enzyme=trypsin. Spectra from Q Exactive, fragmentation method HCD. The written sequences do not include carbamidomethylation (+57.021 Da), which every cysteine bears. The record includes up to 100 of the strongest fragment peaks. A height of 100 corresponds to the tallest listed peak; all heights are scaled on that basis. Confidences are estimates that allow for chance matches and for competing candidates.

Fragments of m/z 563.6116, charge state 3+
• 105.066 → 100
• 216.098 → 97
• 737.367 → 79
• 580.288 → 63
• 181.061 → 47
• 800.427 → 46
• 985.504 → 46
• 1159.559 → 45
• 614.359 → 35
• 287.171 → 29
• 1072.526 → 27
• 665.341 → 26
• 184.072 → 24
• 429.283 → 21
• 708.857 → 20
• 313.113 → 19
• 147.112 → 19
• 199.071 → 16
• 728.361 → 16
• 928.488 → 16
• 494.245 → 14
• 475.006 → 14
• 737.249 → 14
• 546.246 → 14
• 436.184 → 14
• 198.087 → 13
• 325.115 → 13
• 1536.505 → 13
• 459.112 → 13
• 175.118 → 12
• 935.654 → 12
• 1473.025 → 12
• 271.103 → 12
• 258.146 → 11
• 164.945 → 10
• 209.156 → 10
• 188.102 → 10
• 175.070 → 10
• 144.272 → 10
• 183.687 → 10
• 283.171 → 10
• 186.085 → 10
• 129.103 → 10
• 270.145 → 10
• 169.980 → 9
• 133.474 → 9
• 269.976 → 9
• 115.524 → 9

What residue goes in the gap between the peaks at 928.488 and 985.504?
Gap 57.016: glycine (G), residue mass 57.021.

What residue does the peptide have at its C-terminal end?
That is lysine (K).

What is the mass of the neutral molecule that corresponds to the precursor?
Using (m/z − 1.00728) × 3, the mass is 1687.813 Da.

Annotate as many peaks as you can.
147.112 y1, 429.283 y4, 614.359 y6, 800.427 y8, 928.488 y10, 985.504 y11, 1159.559 y13, 580.288 y13^2, 665.341 y15^2, 708.857 y16^2, 737.367 y17^2, 216.098 b2, 129.103 y1-18, 728.361 y17-18^2, 198.087 b2-18, 199.071 b2-17, 188.102 a2, 175.070 internal SS, 186.085 internal QG, 258.146 internal SGL

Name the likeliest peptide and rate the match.
SQGSGLSSGGAGEGQGPKK
Est. probability: 0.99

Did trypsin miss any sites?
The count is 1, after K18.

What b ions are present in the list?
b2.